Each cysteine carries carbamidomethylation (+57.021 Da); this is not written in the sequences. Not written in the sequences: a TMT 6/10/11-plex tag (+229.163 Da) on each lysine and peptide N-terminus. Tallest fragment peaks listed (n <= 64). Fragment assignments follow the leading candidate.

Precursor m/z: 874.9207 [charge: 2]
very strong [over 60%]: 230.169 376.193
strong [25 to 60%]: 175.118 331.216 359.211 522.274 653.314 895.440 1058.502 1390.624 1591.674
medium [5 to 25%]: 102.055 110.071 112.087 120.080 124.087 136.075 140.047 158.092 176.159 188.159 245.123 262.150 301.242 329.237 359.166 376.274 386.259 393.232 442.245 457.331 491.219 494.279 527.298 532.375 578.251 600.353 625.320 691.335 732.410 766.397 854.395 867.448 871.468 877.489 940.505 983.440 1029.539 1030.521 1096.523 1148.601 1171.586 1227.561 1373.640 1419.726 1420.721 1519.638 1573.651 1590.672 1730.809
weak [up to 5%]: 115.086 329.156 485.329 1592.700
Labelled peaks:
175.118 y(1) +R
262.150 y(2) +S
376.193 y(3) +N
491.219 y(4) +D
578.251 y(5) +S
691.335 y(6) +L
854.395 y(7) +Y
983.440 y(8) +E
1096.523 y(9) +L
1227.561 y(10) +M
1390.624 y(11) +Y
359.211 b(1) +E
522.274 b(2) +Y
653.314 b(3) +M
766.397 b(4) +L
895.440 b(5) +E
1058.502 b(6) +Y
1171.586 b(7) +L
1373.640 b(9) +SD
158.092 y(1)-NH3
245.123 y(2)-NH3
359.166 y(3)-NH3
331.216 a(1)
494.279 a(2)
625.320 a(3)
867.448 a(5)
102.055 E immonium
112.087 R-NH3 immonium
136.075 Y immonium
230.169 intact tag
First choice: EYMLEYLSDNSR [99%]
Modified residues: only the fixed ones | Calculated monoisotopic mass: 1747.8290 Da | Precursor error: -1.2 ppm | Matched intensity: 62% | Bonds covered: 11 of 11 | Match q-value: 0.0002 | Stretches of unproven order: none

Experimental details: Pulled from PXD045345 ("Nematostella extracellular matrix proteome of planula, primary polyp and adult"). Organism of origin: Nematostella vectensis. Mesoglea decellularized with N-lauryl-sarcosinate and water washes; proteins solubilized in 1 M DTT at 90 °C, TCA precipitated, SP3 trypsin digestion, TMT10plex labelling pooled as TMT9plex, offline high pH RP fractionation, LC-MS/MS on Q Exactive. The sample: material: decellularized mesoglea (extracellular matrix). Peptides were generated by digestion with trypsin. Spectra were acquired on Q Exactive.